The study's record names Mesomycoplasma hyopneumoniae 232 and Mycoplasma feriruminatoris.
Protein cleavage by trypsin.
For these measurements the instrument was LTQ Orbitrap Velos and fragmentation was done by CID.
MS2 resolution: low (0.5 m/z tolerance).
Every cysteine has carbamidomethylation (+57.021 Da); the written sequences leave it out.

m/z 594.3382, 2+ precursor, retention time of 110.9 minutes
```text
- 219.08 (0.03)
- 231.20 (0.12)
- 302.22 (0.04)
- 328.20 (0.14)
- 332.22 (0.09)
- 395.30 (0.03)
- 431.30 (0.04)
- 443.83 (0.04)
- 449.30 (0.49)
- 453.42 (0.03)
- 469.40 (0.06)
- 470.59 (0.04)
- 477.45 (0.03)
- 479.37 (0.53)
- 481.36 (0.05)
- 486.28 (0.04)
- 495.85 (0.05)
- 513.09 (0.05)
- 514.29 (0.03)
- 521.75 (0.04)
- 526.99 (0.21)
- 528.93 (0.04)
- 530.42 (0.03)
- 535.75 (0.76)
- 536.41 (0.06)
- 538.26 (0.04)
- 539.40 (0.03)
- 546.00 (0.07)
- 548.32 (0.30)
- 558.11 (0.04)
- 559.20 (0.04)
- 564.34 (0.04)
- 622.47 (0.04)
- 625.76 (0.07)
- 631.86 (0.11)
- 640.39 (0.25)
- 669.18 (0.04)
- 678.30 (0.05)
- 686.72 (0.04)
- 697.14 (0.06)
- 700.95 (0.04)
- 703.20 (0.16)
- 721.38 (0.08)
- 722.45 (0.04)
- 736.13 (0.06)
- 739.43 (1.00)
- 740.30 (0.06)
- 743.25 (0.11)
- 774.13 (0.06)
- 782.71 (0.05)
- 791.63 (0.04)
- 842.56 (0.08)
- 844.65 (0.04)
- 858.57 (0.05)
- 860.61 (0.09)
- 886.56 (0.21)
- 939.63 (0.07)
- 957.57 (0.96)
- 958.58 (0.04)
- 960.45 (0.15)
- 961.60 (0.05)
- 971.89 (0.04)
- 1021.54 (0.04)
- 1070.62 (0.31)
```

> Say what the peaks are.
ion	m/z
y2	231.20
y3	302.22
b3	328.20
y4-H2O	431.30
y4	449.30
y5	548.32
b6	640.39
b7-H2O	721.38
b7	739.43
b7 M+1	740.30
y8-H2O	842.56
y8	860.61
b8	886.56
b9	957.57
b10	1070.62

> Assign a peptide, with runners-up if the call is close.
1) VLDPNTVFALV: 99%